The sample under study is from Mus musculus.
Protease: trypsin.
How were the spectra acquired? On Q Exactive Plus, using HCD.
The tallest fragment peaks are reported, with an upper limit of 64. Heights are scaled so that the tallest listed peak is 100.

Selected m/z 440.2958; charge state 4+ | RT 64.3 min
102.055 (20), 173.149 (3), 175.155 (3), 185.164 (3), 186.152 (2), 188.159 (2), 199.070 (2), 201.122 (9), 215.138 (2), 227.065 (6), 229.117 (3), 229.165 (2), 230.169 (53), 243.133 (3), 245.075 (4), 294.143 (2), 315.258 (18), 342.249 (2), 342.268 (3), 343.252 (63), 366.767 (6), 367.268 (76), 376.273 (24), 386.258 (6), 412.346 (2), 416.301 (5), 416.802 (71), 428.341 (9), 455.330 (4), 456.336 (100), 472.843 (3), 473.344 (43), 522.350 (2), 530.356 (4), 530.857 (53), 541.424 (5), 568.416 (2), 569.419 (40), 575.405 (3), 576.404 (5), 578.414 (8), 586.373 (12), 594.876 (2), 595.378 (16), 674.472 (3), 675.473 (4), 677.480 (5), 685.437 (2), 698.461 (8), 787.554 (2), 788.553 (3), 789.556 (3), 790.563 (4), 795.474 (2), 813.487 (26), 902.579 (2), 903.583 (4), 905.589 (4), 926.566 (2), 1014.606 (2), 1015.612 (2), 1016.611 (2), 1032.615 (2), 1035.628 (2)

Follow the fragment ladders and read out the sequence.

With a charge of 4+, the precursor at m/z 440.2958 amounts to 1757.154 Da as a neutral molecule.

Reading from the N-terminal end, the b series starts at a proton (1.007):
b1 343.252: +342.245 = L/I with the terminal +229.16
b2 456.336: +113.084 = L/I
b3 569.419: +113.083 = L/I
b4 698.461: +129.042 = E
b5 813.487: +115.026 = D
b6 926.566: +113.079 = L/I
Interval from the last b ion to the full peptide (MH+ less H2O): 813.58 = an open gap

Result: [TMT6plex]-LLLEDL<813.58>, incomplete where a mass is shown. I and L are not distinguished.

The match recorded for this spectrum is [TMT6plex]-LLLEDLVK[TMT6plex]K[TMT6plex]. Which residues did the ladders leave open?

The gap of 813.58 is VK[TMT6plex]K[TMT6plex], calculated 813.584.
Peptide mass: 1757.163 Da (calculated).

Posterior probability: 99%
Identified fragments:
ion	m/z
Imm-E	102.055
int DL-28	201.122
int LE-28	215.138
int ED-18	227.065
int DL	229.117
cleaved tag	230.169
int LE	243.133
int ED	245.075
a1	315.258
b1	343.252
y2^2	367.268
y1	376.273
y3^2	416.802
a2	428.341
b2	456.336
y4^2	473.344
y5^2	530.857
a3	541.424
b3	569.419
y6-18^2	586.373
y6^2	595.378
int DLVK[TMT6plex]	685.437
b4	698.461
b5-18	795.474
b5	813.487
b6	926.566